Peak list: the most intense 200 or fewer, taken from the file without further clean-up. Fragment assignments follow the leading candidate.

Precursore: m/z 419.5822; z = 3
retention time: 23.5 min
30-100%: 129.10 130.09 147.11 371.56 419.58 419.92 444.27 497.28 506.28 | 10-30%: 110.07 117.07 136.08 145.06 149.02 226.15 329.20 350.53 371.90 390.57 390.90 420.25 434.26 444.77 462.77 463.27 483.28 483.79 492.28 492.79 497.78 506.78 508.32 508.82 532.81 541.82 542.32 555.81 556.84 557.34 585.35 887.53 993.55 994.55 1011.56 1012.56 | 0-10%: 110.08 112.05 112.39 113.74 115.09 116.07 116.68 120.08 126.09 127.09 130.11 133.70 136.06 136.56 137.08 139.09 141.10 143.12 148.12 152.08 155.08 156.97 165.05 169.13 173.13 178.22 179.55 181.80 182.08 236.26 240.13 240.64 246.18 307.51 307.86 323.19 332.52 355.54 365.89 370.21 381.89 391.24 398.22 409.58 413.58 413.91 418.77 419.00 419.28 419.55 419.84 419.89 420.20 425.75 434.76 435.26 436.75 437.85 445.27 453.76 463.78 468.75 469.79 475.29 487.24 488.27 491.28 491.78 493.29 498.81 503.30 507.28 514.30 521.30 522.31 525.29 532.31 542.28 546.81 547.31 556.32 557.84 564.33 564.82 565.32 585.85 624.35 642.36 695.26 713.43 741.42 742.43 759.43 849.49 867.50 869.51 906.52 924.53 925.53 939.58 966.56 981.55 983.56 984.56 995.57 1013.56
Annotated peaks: 147.11 [y1 +K]; 246.18 [y2 +V]; 887.53 [y8]; 444.27 [y8^2+]; 508.32 [y9^2+ +K]; 556.84 [y10^2+ +P]; 371.56 [y10^3+]; 585.35 [y11^2+ +G]; 390.57 [y11^3+]; 145.06 [b2 +SG]; 924.53 [b9]; 462.77 [b9^2+]; 1011.56 [b10 +S]; 506.28 [b10^2+]; 555.81 [b11^2+ +V]; 129.10 [y1-18]; 130.09 [y1-17]; 869.51 [y8-18]; 906.52 [b9-18]; 453.76 [b9-18^2+]; 993.55 [b10-18]; 497.28 [b10-18^2+]; 546.81 [b11-18^2+]; 117.07 [a2]; 983.56 [a10]; 413.58 [p-18^3+]; 419.58 [p^3+]; 127.09 [int. GP-28]; 155.08 [int. GP]; 226.15 [int. PK]; 642.36 [int. PRLTSS]; 130.11 [y1-18 iso1]; 148.12 [y1 iso1]; 371.90 [y10^3+ iso1]; 390.90 [y11^3+ iso1]; 391.24 [y11^3+ iso2]; 413.91 [p-18^3+ iso1]; 419.92 [p^3+ iso1]; 420.25 [p^3+ iso2]; 444.77 [y8^2+ iso1]; 445.27 [y8^2+ iso2]; 463.27 [b9^2+ iso1]; 497.78 [b10-18^2+ iso1]; 506.78 [b10^2+ iso1]; 507.28 [b10^2+ iso2]; 508.82 [y9^2+ iso1]; 547.31 [b11-18^2+ iso1]; 556.32 [b11^2+ iso1]; 557.34 [y10^2+ iso1]; 557.84 [y10^2+ iso2]; 585.85 [y11^2+ iso1]; 925.53 [b9 iso1]; 984.56 [a10 iso1]; 994.55 [b10-18 iso1]; 1012.56 [b10 iso1]; 1013.56 [b10 iso2]
Best match: SGPKPRLTSSVK
Confidence: 99%
Alternatives: none
Modifications: none | Calculated monoisotopic mass: 1255.7248 Da | Mass error: -0.1 ppm | Backbone bonds with an ion: 7 of 11 | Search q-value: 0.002 | Taxon: Homo sapiens | Neutral mass: 1255.725 Da | Stretches of unproven order: P5-S9

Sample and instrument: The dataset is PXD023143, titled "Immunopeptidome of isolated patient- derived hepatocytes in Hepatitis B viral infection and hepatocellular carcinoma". Source organism: Homo sapiens. Conditions of this sample: extract: HLA-I bound peptides (immunoprecipitation). The peptides were measured without protease digestion. Fragmentation: HCD; instrument: Orbitrap Fusion Lumos.